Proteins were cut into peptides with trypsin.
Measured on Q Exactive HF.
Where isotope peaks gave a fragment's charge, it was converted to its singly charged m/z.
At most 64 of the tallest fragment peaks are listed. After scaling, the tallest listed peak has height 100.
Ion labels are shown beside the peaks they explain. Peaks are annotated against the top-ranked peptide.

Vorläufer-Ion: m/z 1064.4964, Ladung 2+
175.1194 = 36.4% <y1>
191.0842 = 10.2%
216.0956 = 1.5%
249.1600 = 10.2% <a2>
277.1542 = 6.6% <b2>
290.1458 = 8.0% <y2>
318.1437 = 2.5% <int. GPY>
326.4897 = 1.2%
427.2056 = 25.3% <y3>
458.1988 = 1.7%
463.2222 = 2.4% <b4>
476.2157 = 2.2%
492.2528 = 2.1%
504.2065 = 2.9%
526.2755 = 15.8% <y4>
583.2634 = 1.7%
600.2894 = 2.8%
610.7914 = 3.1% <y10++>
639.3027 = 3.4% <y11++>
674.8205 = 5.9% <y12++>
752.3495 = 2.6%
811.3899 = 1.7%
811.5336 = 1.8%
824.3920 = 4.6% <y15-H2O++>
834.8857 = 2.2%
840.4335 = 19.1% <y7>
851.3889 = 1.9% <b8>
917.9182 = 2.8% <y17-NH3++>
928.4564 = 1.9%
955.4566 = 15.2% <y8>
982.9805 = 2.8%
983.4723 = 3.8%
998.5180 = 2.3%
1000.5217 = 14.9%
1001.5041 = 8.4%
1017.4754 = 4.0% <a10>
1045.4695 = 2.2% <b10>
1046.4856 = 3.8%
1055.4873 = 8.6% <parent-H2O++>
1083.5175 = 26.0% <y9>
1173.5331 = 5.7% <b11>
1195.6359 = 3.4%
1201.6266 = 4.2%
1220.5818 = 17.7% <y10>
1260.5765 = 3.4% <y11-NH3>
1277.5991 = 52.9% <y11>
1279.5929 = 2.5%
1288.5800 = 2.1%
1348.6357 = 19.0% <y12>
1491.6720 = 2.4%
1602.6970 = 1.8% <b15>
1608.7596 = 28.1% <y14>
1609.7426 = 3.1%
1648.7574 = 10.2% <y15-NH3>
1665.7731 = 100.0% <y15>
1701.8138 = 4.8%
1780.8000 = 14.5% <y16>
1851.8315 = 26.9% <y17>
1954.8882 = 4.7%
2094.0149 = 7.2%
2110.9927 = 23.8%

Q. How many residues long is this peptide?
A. Residue count: 19.

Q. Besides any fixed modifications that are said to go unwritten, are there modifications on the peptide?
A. No reportable modification.

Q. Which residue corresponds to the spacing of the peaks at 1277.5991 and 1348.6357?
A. The observed gap, 71.0366, agrees with the residue mass of alanine (A), 71.0371.

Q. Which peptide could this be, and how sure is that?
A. YLADGPYAGHQDTNVVHDR (99%)

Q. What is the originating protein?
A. Putative restriction endonuclease domain-containing protein (SRIMR7_11595, A0ABY3YZQ6), residues 76 to 94.

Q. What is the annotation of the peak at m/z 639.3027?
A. Ion: y11++. m/z: 639.3027. Corresponds to the last 11 residues (GHQDTNVVHDR), charge 2+.

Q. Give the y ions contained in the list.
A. y1, y2, y3, y4, y7, y8, y9, y10, y11, y12, y14, y15, y16 and y17.

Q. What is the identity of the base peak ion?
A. For m/z 1665.7731, the assignment is y15: the last 15 residues (GPYAGHQDTNVVHDR), charge 1+.